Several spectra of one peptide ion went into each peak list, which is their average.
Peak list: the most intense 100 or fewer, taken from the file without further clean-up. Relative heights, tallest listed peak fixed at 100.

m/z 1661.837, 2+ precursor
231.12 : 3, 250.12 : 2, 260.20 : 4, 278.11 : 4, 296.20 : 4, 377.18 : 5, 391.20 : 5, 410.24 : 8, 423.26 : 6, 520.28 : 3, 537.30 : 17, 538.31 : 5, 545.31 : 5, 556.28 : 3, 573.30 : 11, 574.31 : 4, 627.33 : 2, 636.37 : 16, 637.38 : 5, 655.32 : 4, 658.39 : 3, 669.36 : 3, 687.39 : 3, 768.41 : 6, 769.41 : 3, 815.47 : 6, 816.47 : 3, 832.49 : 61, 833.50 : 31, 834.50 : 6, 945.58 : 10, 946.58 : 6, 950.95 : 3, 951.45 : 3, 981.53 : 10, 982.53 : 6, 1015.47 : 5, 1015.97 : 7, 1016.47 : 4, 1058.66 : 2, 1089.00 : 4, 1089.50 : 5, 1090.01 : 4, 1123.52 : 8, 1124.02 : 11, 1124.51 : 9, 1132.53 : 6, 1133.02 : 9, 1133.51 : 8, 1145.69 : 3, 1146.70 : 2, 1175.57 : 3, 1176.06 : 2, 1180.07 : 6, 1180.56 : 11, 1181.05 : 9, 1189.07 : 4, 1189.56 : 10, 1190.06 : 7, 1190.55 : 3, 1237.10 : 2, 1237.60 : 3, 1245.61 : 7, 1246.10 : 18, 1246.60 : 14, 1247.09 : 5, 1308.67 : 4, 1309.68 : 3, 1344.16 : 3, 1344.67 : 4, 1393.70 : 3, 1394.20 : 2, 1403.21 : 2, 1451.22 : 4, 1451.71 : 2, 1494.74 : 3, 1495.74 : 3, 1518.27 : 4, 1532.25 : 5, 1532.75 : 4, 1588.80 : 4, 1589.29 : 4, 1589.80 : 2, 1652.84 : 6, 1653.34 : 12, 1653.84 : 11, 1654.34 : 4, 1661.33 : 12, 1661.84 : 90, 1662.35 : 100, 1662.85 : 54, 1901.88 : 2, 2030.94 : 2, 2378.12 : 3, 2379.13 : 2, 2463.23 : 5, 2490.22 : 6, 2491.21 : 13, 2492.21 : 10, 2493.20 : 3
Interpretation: VMVTSHLGRPTEGEYN[Deamidated]EEFSLLPVVNYLK
Certainty: 0.99
Modifications: deamidation on N16
Matched intensity: 84%
Bonds covered: 18 of 28
Taxon: Escherichia coli
Order taken from the database: V1-M2, V3-S5, G8-R9, P10-E12, G13-E14, Y15-E17, P23-V24
Fragment matches: 231.12 is b2, 250.12 is int NY-28, 260.20 is y2, 278.11 is int NY, 296.20 is int PVV, 377.18 is int VNY, 391.20 is int NYL, 410.24 is int PVVN, 423.26 is y3, 520.28 is y4-17, 537.30 is y4, 538.31 is y4 M+1, 573.30 is int PVVNY, 574.31 is int PVVNY M+1, 627.33 is a6, 636.37 is y5, 637.38 is y5 M+1, 655.32 is b6, 768.41 is b7, 769.41 is b7 M+1, 815.47 is y7-17, 816.47 is y7-17 M+1, 832.49 is y7, 833.50 is y7 M+1, 834.50 is y7 M+2, 945.58 is y8, 946.58 is y8 M+1, 981.53 is b9, 982.53 is b9 M+1, 1058.66 is y9, 1133.02 is b20^2, 1133.51 is b20^2 M+1, 1145.69 is y10, 1146.70 is y10 M+1, 1180.56 is b21-18^2, 1181.05 is b21-18^2 M+1, 1189.56 is b21^2, 1190.06 is b21^2 M+1, 1190.55 is b21^2 M+2, 1237.10 is b22-18^2, 1237.60 is b22-18^2 M+1, 1246.10 is b22^2, 1246.60 is b22^2 M+1, 1247.09 is b22^2 M+2, 1308.67 is b12, 1309.68 is b12 M+1, 1344.16 is b24^2, 1344.67 is b24^2 M+1, 1393.70 is b25^2, 1394.20 is b25^2 M+1, 1403.21 is y24^2, 1494.74 is b14, 1495.74 is b14 M+1, 1532.25 is b27^2, 1532.75 is b27^2 M+1, 1588.80 is b28^2, 1589.29 is b28^2 M+1, 1589.80 is b28^2 M+2, 1652.84 is p-18^2, 1653.34 is p-18^2 M+1, 1653.84 is p-18^2 M+2, 1654.34 is p-18^2 M+3, 1661.84 is p^2, 1662.35 is p^2 M+1, 1662.85 is p^2 M+2, 1901.88 is b17, 2030.94 is b18, 2378.12 is b21, 2379.13 is b21 M+1, 2463.23 is a22, 2491.21 is b22, 2492.21 is b22 M+1, 2493.20 is b22 M+2

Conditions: organism=Escherichia coli. Fragmentation by HCD.